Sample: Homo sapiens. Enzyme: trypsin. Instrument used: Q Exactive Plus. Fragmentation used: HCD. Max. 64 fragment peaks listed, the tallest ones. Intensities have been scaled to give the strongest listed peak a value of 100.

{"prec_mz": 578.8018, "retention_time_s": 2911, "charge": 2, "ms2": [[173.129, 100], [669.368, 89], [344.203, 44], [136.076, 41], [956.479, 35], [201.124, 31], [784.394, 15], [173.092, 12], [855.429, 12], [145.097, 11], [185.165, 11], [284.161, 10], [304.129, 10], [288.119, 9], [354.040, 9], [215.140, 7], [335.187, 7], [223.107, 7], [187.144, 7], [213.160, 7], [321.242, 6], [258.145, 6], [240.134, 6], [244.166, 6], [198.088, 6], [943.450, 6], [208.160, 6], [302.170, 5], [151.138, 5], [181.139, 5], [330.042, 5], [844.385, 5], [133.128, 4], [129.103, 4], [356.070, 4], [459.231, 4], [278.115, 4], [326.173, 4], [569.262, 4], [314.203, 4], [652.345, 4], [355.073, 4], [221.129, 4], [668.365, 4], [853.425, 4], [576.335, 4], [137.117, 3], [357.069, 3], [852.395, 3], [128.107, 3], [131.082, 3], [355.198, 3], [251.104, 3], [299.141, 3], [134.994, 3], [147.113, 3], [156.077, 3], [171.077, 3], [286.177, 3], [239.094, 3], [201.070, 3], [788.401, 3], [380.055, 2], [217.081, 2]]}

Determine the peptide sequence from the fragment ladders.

Precursor: m/z 578.8018; charge: 2+; neutral mass: 1155.589 Da.

Series: y; read from: C-terminus; start: water plus a proton (19.018):
y1 181.139: +162.121 = R(+6.02)
y2 344.203: +163.064 = Y
y3 459.231: +115.028 = D
y5 669.368: +210.137 = perhaps L/I + P (order unknown)
y6 784.394: +115.026 = D
y7 855.429: +71.035 = A
y8 956.479: +101.050 = T
Delta (MH+ - last y): 200.12 = perhaps L/I + S, or T + V (order unknown)

b ladder (N-terminus first), start = proton (1.007):
b2 201.124: +200.117 = perhaps L/I + S, or T + V (order unknown)
b3 302.170: +101.046 = T

Partial sequence: [200.117]TAD[210.137]DYR(+6).

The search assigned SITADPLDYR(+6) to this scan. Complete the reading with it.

200.117 Da is SI, whose residues add up to 200.116.
210.137 Da is PL, whose residues add up to 210.137.
The whole peptide comes to 1155.587 Da, against 1155.589 measured.

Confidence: 99%
Explained peaks: a2 = 173.129; y5 = 669.368; y2 = 344.203; immonium Y = 136.076; y8 = 956.479; b2 = 201.124; y6 = 784.394; int TA = 173.092; y7 = 855.429; int TA-CO = 145.097; b3-H2O = 284.161; int TAD = 288.119; int IT = 215.140; y5 2+ = 335.187; int IT-CO = 187.144; b3 = 302.170; y1 = 181.139; y3 = 459.231; int DPL = 326.173; y5-NH3 = 652.345; b4-H2O = 355.198; int ITA = 286.177